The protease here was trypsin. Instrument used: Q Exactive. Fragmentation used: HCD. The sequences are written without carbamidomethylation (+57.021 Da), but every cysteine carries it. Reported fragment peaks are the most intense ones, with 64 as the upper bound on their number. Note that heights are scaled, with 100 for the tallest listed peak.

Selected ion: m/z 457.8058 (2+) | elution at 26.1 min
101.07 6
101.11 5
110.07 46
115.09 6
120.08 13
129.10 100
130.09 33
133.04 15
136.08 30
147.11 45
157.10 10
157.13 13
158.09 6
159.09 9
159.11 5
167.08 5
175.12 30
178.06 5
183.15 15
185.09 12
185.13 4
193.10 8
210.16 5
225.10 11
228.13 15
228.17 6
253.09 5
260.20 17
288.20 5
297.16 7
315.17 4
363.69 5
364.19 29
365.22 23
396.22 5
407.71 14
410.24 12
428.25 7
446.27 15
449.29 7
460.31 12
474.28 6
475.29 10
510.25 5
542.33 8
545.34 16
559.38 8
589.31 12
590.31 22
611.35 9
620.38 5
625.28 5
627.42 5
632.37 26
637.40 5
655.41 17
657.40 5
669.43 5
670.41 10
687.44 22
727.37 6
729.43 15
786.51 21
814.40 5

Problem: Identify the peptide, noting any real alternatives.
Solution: KVQVSIIK
Probability correct: 99%
Could also be: nothing close

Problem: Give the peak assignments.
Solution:
| m/z | ion |
|---|---|
| 147.11 | y1 |
| 260.20 | y2 |
| 460.31 | y4 |
| 559.38 | y5 |
| 687.44 | y6 |
| 786.51 | y7 |
| 228.17 | b2 |
| 542.33 | b5 |
| 655.41 | b6 |
| 129.10 | y1-H2O |
| 130.09 | y1-NH3 |
| 669.43 | y6-H2O |
| 670.41 | y6-NH3 |
| 210.16 | b2-H2O |
| 637.40 | b6-H2O |
| 101.11 | a1 |
| 627.42 | a6 |
| 449.29 | prec-NH3++ |
| 297.16 | int. QVS-H2O |
| 315.17 | int. QVS |
| 428.25 | int. QVSI |
| 101.07 | imm Q |